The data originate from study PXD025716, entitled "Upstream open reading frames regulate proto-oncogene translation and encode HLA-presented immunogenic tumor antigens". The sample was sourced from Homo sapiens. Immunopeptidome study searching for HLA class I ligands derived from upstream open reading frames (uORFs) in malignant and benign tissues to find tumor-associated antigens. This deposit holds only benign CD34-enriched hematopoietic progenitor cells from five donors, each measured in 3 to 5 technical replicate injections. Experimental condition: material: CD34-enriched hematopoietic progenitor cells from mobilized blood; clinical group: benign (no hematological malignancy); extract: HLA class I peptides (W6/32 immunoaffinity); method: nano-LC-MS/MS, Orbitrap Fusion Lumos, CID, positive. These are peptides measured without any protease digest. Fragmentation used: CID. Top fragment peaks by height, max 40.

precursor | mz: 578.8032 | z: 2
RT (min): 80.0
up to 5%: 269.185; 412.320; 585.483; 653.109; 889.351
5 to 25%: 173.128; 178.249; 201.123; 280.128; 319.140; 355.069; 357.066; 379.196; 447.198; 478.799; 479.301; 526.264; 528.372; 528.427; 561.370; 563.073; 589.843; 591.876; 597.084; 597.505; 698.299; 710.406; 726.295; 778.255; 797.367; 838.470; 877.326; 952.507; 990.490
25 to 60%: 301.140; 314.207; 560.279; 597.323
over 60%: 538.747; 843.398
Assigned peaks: y2 (319.140); y3 (447.198); y4 (560.279); y7 (843.398); b2 (201.123); b3 (314.207); b6 (597.323); b7 (710.406); b8 (838.470); b9 (952.507); a2 (173.128)
Likeliest peptide: TVLPGEIQNW
Confidence: confident, 99%
Calculated mass: 1155.5924 Da
Explained intensity: 46%
Bond coverage: 6 of 9
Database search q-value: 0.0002
From protein: Zinc finger and SCAN domain-containing protein 29 (ZSCAN29, Q8IWY8)
Location: 68-77
Protein's organism: Homo sapiens